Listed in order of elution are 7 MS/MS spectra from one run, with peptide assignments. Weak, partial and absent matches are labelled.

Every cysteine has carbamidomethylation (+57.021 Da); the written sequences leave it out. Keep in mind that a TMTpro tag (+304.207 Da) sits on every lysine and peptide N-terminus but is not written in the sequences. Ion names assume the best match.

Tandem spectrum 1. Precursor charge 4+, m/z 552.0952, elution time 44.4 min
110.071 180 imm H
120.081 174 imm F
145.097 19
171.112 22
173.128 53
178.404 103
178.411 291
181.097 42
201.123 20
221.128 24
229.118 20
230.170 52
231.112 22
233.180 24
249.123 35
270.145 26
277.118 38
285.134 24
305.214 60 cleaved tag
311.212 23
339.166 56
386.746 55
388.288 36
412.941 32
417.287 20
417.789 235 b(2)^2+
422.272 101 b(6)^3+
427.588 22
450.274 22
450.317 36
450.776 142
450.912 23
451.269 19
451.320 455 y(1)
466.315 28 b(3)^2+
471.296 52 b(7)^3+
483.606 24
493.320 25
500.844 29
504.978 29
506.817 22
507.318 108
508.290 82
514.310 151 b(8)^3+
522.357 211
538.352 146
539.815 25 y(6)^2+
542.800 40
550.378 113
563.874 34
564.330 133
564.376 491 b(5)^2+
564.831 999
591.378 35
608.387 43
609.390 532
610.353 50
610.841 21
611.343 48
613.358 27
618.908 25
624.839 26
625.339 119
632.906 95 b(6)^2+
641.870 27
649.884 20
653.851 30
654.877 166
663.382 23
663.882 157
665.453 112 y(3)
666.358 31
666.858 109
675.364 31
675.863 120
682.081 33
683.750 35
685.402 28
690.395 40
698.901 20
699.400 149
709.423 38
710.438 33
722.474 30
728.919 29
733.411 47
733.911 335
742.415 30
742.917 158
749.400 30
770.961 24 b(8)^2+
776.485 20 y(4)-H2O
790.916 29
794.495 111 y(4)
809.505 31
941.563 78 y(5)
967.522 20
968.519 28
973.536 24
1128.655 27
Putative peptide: PKPPVHFEITK, probability 99%

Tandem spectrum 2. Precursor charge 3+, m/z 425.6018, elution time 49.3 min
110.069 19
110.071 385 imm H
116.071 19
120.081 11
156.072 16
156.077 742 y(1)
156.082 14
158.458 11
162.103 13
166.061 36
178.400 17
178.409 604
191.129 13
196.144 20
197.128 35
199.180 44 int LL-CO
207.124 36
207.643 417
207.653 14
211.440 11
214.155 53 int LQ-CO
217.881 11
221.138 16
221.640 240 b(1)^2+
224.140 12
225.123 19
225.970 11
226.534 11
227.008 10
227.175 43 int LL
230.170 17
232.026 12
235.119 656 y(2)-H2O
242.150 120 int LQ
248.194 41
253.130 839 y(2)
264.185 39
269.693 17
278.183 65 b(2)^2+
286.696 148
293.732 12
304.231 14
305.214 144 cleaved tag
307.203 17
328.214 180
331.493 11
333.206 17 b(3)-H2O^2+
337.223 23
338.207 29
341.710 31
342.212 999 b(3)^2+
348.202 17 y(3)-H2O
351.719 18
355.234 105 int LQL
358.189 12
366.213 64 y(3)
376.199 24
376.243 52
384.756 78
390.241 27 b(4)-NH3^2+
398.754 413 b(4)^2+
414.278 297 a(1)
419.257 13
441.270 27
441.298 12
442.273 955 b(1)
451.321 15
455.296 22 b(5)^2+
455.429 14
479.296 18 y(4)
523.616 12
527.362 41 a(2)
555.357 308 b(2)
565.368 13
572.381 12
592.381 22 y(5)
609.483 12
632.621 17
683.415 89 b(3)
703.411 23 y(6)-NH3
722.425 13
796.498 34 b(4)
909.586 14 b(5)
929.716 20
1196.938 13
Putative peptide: HLQLLLPH, probability 99%

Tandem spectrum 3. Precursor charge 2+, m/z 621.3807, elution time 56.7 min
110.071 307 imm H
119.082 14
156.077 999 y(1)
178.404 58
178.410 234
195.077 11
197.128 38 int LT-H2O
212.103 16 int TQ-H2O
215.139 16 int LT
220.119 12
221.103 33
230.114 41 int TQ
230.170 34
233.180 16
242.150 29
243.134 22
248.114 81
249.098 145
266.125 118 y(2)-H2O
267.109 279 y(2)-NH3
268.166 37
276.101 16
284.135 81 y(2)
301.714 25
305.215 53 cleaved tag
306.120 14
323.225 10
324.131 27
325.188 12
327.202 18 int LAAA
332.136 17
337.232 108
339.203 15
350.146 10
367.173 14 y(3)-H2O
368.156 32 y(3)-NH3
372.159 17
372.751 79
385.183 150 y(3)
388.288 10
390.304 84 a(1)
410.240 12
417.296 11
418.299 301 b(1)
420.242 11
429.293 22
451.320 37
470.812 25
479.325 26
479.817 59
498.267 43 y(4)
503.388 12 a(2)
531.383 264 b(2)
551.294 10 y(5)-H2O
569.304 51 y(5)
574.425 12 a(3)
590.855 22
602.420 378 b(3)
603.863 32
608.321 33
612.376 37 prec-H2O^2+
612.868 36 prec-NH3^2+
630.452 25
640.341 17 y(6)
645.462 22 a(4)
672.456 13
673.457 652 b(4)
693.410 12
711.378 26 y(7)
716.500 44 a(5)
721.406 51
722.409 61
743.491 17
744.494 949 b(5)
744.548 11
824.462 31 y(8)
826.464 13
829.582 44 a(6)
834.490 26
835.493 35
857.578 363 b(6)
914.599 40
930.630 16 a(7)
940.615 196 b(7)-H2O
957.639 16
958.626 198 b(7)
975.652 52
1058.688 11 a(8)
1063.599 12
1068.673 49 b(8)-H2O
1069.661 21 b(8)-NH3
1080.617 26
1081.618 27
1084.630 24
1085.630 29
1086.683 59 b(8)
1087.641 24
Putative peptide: ILAAALTQH, probability 99%

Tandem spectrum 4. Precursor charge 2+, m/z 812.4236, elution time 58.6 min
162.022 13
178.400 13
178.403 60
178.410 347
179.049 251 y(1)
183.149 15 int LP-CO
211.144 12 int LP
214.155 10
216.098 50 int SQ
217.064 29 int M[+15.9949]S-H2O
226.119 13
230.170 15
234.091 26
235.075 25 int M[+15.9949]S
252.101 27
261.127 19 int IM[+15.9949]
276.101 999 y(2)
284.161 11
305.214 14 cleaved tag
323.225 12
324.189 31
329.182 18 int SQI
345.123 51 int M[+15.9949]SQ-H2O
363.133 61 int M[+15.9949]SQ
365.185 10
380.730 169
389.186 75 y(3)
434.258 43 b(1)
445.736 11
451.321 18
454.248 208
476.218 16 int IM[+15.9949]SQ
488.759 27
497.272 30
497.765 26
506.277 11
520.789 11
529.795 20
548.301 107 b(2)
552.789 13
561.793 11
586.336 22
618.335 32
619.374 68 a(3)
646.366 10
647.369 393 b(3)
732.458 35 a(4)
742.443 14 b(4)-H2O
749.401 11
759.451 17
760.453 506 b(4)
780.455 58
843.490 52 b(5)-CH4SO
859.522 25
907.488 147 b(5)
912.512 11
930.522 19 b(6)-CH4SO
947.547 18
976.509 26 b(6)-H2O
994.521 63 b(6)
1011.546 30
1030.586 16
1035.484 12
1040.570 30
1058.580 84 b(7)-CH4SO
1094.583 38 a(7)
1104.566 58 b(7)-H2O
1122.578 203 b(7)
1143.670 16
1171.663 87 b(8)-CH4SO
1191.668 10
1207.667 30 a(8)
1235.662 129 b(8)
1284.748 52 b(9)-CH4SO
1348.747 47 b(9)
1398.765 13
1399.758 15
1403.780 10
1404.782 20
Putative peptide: ENVIM[+15.9949]SQILPC, probability 99%

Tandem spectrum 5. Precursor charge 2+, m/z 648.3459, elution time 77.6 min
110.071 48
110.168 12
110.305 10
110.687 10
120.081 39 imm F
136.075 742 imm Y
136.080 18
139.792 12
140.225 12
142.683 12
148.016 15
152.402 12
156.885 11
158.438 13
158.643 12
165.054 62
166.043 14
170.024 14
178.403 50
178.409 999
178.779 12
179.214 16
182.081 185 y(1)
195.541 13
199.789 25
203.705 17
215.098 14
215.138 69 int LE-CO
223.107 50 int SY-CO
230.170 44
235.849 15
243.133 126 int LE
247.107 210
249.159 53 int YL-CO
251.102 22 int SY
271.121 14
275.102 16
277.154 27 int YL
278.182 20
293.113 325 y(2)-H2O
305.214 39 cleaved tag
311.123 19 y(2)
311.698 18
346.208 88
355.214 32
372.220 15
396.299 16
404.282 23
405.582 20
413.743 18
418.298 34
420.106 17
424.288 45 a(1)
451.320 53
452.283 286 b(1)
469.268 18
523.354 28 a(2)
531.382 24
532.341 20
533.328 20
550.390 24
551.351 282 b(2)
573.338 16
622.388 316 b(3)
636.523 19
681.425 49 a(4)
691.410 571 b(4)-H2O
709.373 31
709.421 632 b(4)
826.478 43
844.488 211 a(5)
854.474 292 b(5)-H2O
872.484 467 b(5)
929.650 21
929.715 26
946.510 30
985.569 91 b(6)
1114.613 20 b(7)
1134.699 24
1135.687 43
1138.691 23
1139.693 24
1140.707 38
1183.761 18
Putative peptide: FVASYLEY, probability 99%

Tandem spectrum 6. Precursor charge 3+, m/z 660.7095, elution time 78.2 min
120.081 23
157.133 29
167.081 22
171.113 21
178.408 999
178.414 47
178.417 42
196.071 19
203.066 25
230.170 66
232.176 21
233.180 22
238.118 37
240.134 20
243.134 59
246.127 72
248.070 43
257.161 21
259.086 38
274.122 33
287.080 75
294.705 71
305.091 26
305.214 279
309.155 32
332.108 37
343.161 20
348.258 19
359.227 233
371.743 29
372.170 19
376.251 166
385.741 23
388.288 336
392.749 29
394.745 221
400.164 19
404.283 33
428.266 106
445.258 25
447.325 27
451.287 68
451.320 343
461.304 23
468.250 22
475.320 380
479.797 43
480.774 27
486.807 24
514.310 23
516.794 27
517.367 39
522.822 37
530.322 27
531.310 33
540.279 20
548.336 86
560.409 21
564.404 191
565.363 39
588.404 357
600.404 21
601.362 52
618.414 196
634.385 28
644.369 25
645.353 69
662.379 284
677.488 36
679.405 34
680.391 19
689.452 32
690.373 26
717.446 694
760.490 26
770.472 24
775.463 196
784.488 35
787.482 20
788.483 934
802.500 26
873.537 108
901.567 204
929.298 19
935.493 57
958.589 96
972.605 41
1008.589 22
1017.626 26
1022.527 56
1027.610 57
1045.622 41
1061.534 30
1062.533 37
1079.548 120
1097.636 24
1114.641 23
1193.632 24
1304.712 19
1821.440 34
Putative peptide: no peptide assigned

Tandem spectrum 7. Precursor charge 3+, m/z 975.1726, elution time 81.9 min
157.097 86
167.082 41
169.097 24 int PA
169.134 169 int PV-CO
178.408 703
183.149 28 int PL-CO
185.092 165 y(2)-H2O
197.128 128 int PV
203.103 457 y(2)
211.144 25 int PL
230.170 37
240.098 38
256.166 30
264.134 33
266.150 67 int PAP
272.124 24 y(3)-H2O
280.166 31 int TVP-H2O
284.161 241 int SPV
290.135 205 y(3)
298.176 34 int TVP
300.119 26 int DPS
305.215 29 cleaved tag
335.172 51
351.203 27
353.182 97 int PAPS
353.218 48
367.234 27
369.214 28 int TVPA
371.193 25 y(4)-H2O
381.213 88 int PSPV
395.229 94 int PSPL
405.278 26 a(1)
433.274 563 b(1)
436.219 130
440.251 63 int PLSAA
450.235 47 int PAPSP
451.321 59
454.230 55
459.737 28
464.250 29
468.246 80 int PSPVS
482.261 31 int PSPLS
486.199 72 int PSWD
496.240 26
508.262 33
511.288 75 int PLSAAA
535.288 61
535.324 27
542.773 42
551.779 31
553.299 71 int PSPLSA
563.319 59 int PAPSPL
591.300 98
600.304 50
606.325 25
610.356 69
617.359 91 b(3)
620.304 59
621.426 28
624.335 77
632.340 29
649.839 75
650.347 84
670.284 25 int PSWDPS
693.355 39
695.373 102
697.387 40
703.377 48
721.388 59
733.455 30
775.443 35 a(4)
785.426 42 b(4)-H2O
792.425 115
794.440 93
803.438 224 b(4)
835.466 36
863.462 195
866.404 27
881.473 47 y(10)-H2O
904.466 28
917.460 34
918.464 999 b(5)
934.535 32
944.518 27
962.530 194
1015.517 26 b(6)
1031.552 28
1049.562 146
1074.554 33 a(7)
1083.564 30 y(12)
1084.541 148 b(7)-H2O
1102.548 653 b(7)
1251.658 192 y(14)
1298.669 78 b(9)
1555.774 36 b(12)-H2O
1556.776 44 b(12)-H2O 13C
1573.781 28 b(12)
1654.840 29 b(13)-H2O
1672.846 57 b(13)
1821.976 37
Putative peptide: QPSWDPSPVSSTVPAPSPLSAAAVSPS, probability 90%

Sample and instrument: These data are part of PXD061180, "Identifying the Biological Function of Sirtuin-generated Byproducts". Taxonomy: Homo sapiens. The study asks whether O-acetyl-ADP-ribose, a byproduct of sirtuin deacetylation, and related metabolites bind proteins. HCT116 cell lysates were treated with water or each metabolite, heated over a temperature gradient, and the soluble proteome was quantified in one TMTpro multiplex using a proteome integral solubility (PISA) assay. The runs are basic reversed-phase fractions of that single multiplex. Sample conditions: strain: HCT116; material: cell lysate; extract: soluble fraction after 48-58 °C heat gradient; multiplexed treatments: water control, O-acetyl-ADP-ribose, ADP-ribose, nicotinamide, NAD, AMP (1 mM each). The sample was digested using trypsin. The mass spectrometer used was Orbitrap Fusion Lumos, with HCD as the fragmentation method.